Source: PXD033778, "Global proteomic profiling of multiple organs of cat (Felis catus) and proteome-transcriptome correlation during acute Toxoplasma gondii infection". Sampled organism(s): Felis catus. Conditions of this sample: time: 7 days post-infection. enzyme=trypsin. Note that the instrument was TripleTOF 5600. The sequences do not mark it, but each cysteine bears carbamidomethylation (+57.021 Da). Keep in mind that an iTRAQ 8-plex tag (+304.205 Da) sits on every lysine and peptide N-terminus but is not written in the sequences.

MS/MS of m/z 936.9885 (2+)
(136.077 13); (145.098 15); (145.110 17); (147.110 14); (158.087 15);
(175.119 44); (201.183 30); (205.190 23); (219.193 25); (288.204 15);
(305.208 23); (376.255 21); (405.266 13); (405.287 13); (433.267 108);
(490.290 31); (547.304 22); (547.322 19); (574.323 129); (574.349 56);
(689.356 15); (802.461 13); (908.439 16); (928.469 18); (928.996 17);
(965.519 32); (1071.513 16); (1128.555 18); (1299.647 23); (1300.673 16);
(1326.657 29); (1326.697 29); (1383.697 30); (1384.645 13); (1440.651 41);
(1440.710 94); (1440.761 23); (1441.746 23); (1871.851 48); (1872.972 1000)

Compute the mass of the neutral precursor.
That works out to 1871.962 Da: (m/z − 1.00728) × 2.

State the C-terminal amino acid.
That is arginine (R).

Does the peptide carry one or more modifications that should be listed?
Negative.

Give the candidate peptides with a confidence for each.
* QGGPTYYIDTNALR	confident, 99%

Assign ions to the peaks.
136.077 = immonium Y; 175.119 = y1; 288.204 = y2; 433.267 = b1; 490.290 = b2; 547.322 = b3; 574.323 = y5; 689.356 = y6; 928.469 = precursor-NH3²⁺; 965.519 = y8; 1128.555 = y9; 1299.647 = b9; 1326.657 = y11; 1383.697 = y12; 1440.710 = y13; 1872.972 = precursor

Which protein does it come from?
Actin like 6A (ACTL6A, A0ABI7XXA1), residues 63 to 76.

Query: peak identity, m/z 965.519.
mz=965.519; ion=y8; description=the last 8 residues (YIDTNALR), charge 1+

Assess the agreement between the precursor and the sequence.
A theoretical m/z of 936.9915 puts the error at -3.2 ppm.

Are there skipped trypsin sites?
No.